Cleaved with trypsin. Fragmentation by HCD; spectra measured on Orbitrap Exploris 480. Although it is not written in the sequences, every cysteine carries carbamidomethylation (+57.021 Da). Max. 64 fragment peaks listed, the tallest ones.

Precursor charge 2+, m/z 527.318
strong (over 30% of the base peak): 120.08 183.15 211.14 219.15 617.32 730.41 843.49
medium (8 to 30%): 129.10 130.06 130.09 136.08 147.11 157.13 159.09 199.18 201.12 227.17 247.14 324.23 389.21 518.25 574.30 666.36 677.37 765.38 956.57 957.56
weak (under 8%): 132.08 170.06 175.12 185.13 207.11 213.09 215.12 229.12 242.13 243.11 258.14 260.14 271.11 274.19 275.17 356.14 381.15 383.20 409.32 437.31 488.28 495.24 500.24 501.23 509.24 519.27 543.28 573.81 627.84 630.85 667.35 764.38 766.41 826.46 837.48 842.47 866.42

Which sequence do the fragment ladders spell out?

The 2+ precursor ion, m/z 527.318, has neutral mass 1052.621 Da.

y ladder (C-terminus first), start = water + proton (19.018):
y1 147.11: +128.09 = K
y2 275.17: +128.06 = Q
y3 389.21: +114.04 = N
y4 518.25: +129.04 = E
y5 617.32: +99.07 = V
y6 730.41: +113.09 = L/I
y7 843.49: +113.08 = L/I
y8 956.57: +113.08 = L/I
From the last y ion up to MH+: 97.06 = P

b-ion ladder, read starting at the N-terminus, from a single proton (1.007):
b2 211.14: +210.13 = possibly L/I + P
b3 324.23: +113.09 = L/I
b4 437.31: +113.08 = L/I

For the matched peptide, PLLIVENQK, the calculated mass is 1052.623 Da. Caveat: nothing in these steps tells L from I.

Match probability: 0.99
Peak identities:
| m/z | ion |
|---|---|
| 147.11 | y1 |
| 275.17 | y2 |
| 389.21 | y3 |
| 518.25 | y4 |
| 617.32 | y5 |
| 730.41 | y6 |
| 843.49 | y7 |
| 956.57 | y8 |
| 211.14 | b2 |
| 324.23 | b3 |
| 437.31 | b4 |
| 129.10 | y1-H2O |
| 130.09 | y1-NH3 |
| 258.14 | y2-NH3 |
| 500.24 | y4-H2O |
| 501.23 | y4-NH3 |
| 826.46 | y7-NH3 |
| 183.15 | a2 |
| 409.32 | a4 |
| 199.18 | internal LL-CO |
| 201.12 | internal VE-CO |
| 227.17 | internal LL |
| 229.12 | internal VE |
| 243.11 | internal NQ |